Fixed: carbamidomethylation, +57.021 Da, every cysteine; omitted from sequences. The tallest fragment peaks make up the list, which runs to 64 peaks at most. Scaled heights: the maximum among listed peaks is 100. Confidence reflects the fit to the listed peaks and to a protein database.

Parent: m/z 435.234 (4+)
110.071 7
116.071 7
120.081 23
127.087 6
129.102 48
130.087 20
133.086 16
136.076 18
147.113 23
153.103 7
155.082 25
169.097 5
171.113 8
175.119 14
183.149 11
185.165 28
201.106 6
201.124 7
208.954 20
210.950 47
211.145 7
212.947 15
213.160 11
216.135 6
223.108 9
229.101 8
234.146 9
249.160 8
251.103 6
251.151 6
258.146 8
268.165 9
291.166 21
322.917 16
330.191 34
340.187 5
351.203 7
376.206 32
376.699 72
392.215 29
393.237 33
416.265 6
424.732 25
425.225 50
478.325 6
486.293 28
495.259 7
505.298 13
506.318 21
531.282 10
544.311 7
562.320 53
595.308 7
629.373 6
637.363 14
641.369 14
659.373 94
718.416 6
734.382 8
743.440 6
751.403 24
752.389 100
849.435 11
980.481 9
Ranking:
1. RVHLMN(+0.98)PMVPGLTGSK (near certain, 99%)
Modified residues: deamidation on N6; Elemental formula: C75H128N22O21S2; Explained intensity: 68%; Backbone bonds with an ion: 13 of 15; Protein match: Tyrosine--tRNA ligase, cytoplasmic (YARS1, P54577); Species: Homo sapiens; Neutral mass: 1736.907 Da; Order not shown by the fragments: R1-H3
Identified fragments:
b6: 752.389
y7: 659.373
b6^2+: 376.699
y6: 562.320
b7^2+: 425.225
y1-18: 129.102
y7^2+: 330.191
b3: 393.237
b3-17: 376.206
y4: 392.215
internal PG: 155.082
b2-17^2+: 120.081
y1: 147.113
b4: 506.318
y3: 291.166
y1-17: 130.087
b5: 637.363
y7-18: 641.369
y5: 505.298
b7: 849.435
b15^3+: 531.282
internal PGL: 268.165
y2: 234.146
b8: 980.481
internal GL: 171.113
b6-18: 734.382
internal PM: 229.101
H immonium: 110.071
y6-18: 544.311
internal HL: 251.151
internal PG-28: 127.087
a4: 478.325
y2-18: 216.135
internal PM-28: 201.106

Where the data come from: The sample was obtained from Homo sapiens. Digestion protease: trypsin. Fragmentation type: HCD.